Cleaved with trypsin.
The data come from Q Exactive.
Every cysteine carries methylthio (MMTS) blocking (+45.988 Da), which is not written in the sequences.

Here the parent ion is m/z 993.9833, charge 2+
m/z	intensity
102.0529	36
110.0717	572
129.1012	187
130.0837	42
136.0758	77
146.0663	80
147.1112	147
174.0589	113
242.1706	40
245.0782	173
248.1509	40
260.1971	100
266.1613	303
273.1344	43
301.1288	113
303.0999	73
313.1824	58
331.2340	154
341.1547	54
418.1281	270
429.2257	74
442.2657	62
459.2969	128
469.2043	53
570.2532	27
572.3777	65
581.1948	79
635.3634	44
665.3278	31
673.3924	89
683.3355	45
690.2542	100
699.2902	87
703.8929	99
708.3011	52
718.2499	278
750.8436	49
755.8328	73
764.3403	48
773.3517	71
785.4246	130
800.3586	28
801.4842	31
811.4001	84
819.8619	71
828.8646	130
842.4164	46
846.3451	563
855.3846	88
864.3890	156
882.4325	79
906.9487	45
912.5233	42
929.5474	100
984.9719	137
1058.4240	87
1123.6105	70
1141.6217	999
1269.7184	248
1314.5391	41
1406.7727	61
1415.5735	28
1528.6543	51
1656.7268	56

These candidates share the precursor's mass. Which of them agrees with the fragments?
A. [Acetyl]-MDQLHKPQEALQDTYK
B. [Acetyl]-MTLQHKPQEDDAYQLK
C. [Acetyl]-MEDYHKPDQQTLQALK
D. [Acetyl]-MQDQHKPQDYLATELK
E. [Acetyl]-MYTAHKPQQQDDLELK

C: [Acetyl]-MEDYHKPDQQTLQALK. Matching b and y ions: 2 for A, 5 for B, 27 for C, 4 for D and 4 for E.

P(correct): 99%
Identified fragments: {"y10": 1141.62, "imm. H": 110.07, "b6": 846.35, "internal HK": 266.16, "b5": 718.25, "b3": 418.13, "y11": 1269.72, "y1-H2O": 129.10, "internal ED": 245.08, "b14++": 864.39, "y3": 331.23, "y1": 147.11, "precursor-H2O++": 984.97, "y13++": 785.42, "b13++": 828.86, "y4": 459.30, "internal YH": 301.13, "b1": 174.06, "y8": 929.55, "a5": 690.25, "y2": 260.20, "y12++": 703.89, "b14-H2O++": 855.38, "b11-H2O++": 699.29, "b8": 1058.42, "b4": 581.19, "imm. Y": 136.08, "internal YHK": 429.23, "b2": 303.10, "b12-H2O++": 755.83, "b13-H2O++": 819.86, "y10-H2O": 1123.61, "y5": 572.38, "y4-NH3": 442.27, "y12": 1406.77, "b13": 1656.73, "internal PDQQ": 469.20, "b11++": 708.30, "b12": 1528.65, "internal PDQQTL": 683.34, "y11++": 635.36, "internal YH-CO": 273.13, "y1-NH3": 130.08, "y8-NH3": 912.52, "b10": 1314.54, "y7": 801.48, "b11": 1415.57, "internal PDQQT": 570.25}